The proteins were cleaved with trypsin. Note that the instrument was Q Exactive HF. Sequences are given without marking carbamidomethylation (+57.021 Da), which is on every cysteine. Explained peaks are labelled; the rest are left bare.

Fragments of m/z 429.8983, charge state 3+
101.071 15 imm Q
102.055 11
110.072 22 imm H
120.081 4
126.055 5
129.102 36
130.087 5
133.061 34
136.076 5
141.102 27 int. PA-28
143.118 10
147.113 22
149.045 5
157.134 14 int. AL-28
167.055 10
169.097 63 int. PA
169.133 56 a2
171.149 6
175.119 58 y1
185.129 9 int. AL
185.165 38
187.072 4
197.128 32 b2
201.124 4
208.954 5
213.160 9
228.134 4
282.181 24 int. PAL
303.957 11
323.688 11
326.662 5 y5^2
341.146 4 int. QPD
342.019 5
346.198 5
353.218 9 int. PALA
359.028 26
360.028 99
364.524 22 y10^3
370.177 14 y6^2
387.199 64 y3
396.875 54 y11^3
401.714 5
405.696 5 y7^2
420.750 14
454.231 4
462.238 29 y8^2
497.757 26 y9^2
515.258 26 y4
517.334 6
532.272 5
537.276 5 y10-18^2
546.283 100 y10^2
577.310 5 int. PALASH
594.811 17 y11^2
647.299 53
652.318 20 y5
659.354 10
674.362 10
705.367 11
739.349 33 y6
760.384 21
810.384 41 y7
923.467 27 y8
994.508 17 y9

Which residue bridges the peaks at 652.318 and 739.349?
A residue mass of 87.032, that of serine (S), matches the observed gap of 87.031.

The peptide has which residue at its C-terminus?
Arginine [R].

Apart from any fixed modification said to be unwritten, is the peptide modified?
The answer is no.

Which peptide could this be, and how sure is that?
VPPALASHQPDR
Match probability: 99%